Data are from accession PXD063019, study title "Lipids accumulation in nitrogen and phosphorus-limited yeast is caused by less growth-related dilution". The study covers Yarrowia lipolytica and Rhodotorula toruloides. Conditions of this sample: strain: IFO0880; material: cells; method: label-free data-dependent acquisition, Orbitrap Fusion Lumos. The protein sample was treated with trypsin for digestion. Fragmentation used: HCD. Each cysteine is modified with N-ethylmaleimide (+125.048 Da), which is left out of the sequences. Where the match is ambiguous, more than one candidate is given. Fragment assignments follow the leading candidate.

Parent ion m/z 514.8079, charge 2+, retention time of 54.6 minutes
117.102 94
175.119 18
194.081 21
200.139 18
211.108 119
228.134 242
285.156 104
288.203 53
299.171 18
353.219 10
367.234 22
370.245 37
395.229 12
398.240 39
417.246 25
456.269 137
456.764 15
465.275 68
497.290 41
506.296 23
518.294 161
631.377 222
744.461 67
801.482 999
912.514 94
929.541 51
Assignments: 175.119 = y1+ +R, 288.203 = y2+ +L, 417.246 = y3+ +E, 518.294 = y4+ +T, 631.377 = y5+ +I, 744.461 = y6+ +L, 801.482 = y7+ +G, 929.541 = y8+ +Q, 465.275 = y8++, 228.134 = b2+ +VQ, 285.156 = b3+ +G, 398.240 = b4+ +L, 912.514 = y8-NH3+, 456.269 = y8-H2O++, 456.764 = y8-NH3++, 211.108 = b2-NH3+, 200.139 = a2+, 370.245 = a4+, 506.296 = precursor-NH3++, 299.171 = internal-QGL
Match: VQGLITELR
How sure: very strong
Intensity explained: 93%
Cleavages seen: 8 of 8
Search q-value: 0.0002
Precursor neutral mass: 1027.601 Da
Residues whose order the peaks leave open: none